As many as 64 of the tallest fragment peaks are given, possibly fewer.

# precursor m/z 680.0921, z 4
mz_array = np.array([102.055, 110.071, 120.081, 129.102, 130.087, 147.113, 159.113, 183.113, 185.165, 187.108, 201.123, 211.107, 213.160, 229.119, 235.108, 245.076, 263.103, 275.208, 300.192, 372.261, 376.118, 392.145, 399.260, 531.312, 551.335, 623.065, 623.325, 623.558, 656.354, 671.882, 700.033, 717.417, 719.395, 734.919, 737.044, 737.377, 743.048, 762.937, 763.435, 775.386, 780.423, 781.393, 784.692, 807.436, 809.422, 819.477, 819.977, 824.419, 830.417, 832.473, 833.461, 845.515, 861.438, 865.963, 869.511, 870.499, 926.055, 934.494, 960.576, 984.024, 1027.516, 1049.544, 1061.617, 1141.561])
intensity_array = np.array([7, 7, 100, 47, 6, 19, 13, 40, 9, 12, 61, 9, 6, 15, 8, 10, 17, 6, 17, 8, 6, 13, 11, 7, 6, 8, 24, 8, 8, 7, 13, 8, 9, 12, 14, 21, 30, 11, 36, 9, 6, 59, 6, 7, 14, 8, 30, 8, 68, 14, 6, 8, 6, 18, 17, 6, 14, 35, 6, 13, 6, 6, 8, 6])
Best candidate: EVFDEMVHIEEEEKQKAEELKK - almost certain, 99%
PTMs: none
Formula: C118H189N29O42S
Mass error: +4.7 ppm
Bonds covered: 13 of 21
Source protein: General substrate transporter (Amuc_0419, B2UNE5)
Residues: 246-267
Order not shown by the fragments: E1-V2, K14-Q15, A17-L20
Fragment matches:
| m/z | ion |
|---|---|
| 147.113 | y1 +K |
| 275.208 | y2 +K |
| 717.417 | y6 |
| 845.515 | y7 +K |
| 551.335 | y9^2+ +KQ |
| 809.422 | y13^2+ |
| 865.963 | y14^2+ +I |
| 934.494 | y15^2+ +H |
| 623.325 | y15^3+ |
| 984.024 | y16^2+ +V |
| 656.354 | y16^3+ |
| 1049.544 | y17^2+ +M |
| 700.033 | y17^3+ |
| 743.048 | y18^3+ +E |
| 781.393 | y19^3+ +D |
| 830.417 | y20^3+ +F |
| 623.065 | y20^4+ |
| 229.119 | b2 +EV |
| 129.102 | y1-H2O |
| 130.087 | y1-NH3 |
| 211.107 | b2-H2O |
| 102.055 | a1 |
| 201.123 | a2 |
| 235.108 | internal FD-CO |
| 245.076 | internal DE |
| 263.103 | internal FD |
| 376.118 | internal DEM |
| 392.145 | internal FDE |
| 110.071 | imm(H) |
| 120.081 | imm(F) |

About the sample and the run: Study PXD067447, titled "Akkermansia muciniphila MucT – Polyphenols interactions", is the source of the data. Origin (species): Akkermansia muciniphila ATCC BAA-835. Sample conditions: strain: MucT (ATCC BAA-835); material: cells; medium: basal medium; treatment: vehicle control; time: 21 h. Protein cleavage by trypsin. Fragmentation: HCD; instrument: Orbitrap Exploris 480.